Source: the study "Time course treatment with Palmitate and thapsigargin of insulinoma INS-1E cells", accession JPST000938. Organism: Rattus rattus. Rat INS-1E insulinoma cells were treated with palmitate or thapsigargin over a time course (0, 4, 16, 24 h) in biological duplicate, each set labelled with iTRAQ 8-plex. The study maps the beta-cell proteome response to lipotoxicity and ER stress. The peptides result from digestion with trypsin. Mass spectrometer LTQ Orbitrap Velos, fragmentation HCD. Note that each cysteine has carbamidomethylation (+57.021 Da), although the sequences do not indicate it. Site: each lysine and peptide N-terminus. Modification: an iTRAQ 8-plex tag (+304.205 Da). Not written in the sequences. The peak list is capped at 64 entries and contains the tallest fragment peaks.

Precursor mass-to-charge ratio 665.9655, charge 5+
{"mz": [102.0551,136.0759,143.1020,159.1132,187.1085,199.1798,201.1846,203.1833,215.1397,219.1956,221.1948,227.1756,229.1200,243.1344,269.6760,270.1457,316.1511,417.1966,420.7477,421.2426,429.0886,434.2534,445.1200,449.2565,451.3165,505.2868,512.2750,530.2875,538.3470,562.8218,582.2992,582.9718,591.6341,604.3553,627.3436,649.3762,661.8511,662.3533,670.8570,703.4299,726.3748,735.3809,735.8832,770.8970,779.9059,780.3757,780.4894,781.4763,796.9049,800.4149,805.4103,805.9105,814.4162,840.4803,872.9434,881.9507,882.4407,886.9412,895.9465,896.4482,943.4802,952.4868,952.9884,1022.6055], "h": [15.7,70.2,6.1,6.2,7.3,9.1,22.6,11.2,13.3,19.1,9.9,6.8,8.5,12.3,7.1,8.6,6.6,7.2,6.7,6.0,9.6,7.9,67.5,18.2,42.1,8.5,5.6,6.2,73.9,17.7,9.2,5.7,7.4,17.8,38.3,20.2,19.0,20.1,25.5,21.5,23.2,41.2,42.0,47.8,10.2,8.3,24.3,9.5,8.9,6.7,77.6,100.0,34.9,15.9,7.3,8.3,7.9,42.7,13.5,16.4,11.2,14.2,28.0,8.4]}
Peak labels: y1+ 451.3165; y2+ 538.3470; y2++ 269.6760; y4+ 780.4894; y6+ 1022.6055; b1+ 434.2534; b2+ 505.2868; b3+ 604.3553; b4+ 703.4299; b5+ 840.4803; b5++ 420.7477; b6++ 449.2565; b8++ 562.8218; b9++ 627.3436; b10++ 670.8570; b11++ 735.3809; b12++ 770.8970; b13++ 814.4162; b14++ 895.9465; b15++ 952.4868; y3-H2O+ 649.3762; b10-H2O++ 661.8511; b11-H2O++ 726.3748; b13-H2O++ 805.4103; b13-NH3++ 805.9105; b14-H2O++ 886.9412; b15-H2O++ 943.4802; precursor-H2O^5 662.3533; int. SV-CO 159.1132; int. SV 187.1085; int. LI-CO 199.1798; int. IT 215.1397; int. LI 227.1756; int. VE 229.1200; int. EL 243.1344; int. SVE 316.1511; int. TSVE 417.1966; imm E 102.0551; imm Y 136.0759; b5++ 13C 421.2426; b11++ 13C 735.8832; b14++ 13C 896.4482; b15++ 13C 952.9884
Proposed sequence: EAVVHGLNESEASYLITSVELLESK
Assignment confidence: 99%
Next best: none in contention
Elemental formula: C133[13C]14H241N35[15N]2O49
Explained intensity: 80%
Cleavages seen: 18 of 24
Residues the ladder does not order: L7-N8, I16-V19, E20-L21, L22-E23